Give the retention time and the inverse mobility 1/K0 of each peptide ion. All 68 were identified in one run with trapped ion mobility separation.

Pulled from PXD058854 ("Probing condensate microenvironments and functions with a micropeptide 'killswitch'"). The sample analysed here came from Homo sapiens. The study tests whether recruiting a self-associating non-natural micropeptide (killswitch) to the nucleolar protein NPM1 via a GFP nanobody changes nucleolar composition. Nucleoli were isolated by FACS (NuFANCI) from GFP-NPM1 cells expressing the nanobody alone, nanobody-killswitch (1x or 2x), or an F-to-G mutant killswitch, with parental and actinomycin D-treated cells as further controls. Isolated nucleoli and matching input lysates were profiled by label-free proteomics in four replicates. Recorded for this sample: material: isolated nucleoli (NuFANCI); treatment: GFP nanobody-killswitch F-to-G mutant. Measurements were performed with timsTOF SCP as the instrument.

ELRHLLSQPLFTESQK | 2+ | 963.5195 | 36.3 min | 1.144
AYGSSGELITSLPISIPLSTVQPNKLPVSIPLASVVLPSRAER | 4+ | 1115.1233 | 62.5 min | 1.285
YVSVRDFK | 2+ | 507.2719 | 20.3 min | 0.831
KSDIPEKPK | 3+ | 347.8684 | 11.1 min | 0.683
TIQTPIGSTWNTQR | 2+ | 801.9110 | 33.5 min | 1.042
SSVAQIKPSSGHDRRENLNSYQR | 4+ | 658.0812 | 14.9 min | 0.883
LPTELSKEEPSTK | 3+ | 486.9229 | 19.9 min | 0.779
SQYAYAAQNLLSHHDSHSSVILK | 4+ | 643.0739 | 34.0 min | 0.919
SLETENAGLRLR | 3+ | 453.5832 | 25.4 min | 0.770
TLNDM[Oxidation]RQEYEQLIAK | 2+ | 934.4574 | 30.7 min | 1.176
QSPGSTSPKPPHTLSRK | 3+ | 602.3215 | 12.1 min | 0.821
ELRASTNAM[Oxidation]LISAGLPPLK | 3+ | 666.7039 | 41.0 min | 0.959
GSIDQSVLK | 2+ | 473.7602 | 22.2 min | 0.790
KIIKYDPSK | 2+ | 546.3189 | 13.3 min | 0.854
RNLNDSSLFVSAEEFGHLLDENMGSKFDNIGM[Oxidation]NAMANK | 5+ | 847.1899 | 59.1 min | 1.043
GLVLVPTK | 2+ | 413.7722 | 31.8 min | 0.765
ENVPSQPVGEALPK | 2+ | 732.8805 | 27.3 min | 1.028
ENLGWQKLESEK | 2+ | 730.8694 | 27.2 min | 0.990
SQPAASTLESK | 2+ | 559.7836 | 14.0 min | 0.856
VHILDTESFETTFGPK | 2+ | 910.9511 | 41.9 min | 1.139
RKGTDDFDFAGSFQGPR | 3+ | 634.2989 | 32.6 min | 0.803
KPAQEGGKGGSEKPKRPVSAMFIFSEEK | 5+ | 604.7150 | 28.5 min | 0.880
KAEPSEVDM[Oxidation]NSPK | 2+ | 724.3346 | 11.4 min | 0.991
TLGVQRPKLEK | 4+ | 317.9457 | 17.3 min | 0.677
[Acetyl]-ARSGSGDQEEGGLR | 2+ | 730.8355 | 24.3 min | 1.030
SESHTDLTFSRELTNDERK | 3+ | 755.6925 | 23.6 min | 0.962
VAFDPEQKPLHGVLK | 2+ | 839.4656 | 30.0 min | 1.144
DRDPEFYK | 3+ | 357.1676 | 16.4 min | 0.668
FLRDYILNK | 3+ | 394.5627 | 30.9 min | 0.681
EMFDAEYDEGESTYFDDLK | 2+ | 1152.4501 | 44.8 min | 1.236
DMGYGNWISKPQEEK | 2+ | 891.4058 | 31.2 min | 1.111
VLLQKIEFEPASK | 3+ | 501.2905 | 35.7 min | 0.819
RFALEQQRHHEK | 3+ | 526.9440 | 11.2 min | 0.766
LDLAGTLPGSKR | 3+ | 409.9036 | 29.5 min | 0.746
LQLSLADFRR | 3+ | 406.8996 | 38.8 min | 0.737
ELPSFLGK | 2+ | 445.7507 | 36.7 min | 0.793
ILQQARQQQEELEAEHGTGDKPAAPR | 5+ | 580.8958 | 20.2 min | 0.865
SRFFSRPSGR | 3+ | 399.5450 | 14.2 min | 0.728
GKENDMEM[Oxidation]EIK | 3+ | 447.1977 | 14.9 min | 0.729
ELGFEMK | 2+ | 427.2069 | 30.0 min | 0.776
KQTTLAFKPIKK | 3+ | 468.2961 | 16.8 min | 0.787
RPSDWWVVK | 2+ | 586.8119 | 33.3 min | 0.883
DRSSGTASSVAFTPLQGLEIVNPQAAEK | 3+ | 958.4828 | 51.6 min | 1.065
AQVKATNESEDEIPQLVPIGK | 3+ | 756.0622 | 39.2 min | 0.900
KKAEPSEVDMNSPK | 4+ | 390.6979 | 12.7 min | 0.727
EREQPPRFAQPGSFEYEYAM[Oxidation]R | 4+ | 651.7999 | 31.7 min | 0.964
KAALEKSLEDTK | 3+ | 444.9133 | 14.4 min | 0.778
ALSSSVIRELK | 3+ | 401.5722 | 28.7 min | 0.748
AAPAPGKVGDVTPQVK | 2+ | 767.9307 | 21.1 min | 1.042
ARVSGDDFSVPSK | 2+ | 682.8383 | 20.5 min | 0.956
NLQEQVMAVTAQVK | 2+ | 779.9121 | 41.7 min | 1.037
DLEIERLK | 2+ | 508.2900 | 27.6 min | 0.845
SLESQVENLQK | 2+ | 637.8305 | 28.8 min | 0.942
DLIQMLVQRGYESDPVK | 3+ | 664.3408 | 52.7 min | 0.908
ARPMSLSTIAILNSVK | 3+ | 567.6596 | 45.0 min | 0.881
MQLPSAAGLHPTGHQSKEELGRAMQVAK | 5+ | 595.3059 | 30.4 min | 0.896
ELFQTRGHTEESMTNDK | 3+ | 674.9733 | 18.6 min | 0.891
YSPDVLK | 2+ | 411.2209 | 24.8 min | 0.791
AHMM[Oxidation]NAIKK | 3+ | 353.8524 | 10.7 min | 0.652
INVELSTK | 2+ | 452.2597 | 23.6 min | 0.781
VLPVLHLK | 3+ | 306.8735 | 33.9 min | 0.669
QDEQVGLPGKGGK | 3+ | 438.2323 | 15.3 min | 0.749
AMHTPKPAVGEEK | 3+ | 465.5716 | 13.2 min | 0.818
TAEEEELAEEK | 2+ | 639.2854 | 16.2 min | 0.915
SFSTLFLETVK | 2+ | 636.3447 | 49.0 min | 0.953
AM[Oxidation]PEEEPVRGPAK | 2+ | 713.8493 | 13.2 min | 0.971
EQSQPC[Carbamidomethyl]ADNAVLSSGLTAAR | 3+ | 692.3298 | 32.4 min | 0.959
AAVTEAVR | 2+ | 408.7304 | 13.9 min | 0.723